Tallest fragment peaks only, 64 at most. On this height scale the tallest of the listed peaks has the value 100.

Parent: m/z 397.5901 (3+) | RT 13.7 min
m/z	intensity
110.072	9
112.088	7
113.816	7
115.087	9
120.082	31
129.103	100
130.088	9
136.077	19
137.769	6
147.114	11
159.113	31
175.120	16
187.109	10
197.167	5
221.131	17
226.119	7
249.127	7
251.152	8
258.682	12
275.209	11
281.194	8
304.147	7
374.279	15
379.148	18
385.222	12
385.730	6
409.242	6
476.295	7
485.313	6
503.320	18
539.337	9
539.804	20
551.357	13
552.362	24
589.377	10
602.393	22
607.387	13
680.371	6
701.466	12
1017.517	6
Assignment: IKTFVVEVKK - near certain
Calculated mass: 1189.7434 Da
Error: +4.2 ppm
Matched intensity: 45%
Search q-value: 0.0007
Protein match: Transcription termination/antitermination protein NusA (nusA, A0A8S0X0F1)
Position in protein: 178-187
Organism: Acididesulfobacillus acetoxydans
Neutral mass: 1189.748 Da
Labelled peaks: 147.114 y1, 275.209 y2, 374.279 y3, 503.320 y4, 602.393 y5, 701.466 y6, 539.337 y9++, 589.377 b5, 409.242 b7++, 129.103 y1-H2O, 130.088 y1-NH3, 485.313 y4-H2O, 120.082 imm(F)

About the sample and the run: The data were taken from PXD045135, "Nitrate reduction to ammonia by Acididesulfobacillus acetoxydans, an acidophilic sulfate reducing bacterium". Biological source: Acididesulfobacillus acetoxydans. Sample conditions: strain: DSM 29876; material: cells; medium: anoxic basal medium with glycerol and yeast extract; time: mid-exponential phase; treatment: sulfate as electron acceptor (20 mM sulfate). For digestion, trypsin was used. For these measurements the instrument was Orbitrap Exploris 480 and fragmentation was done by HCD.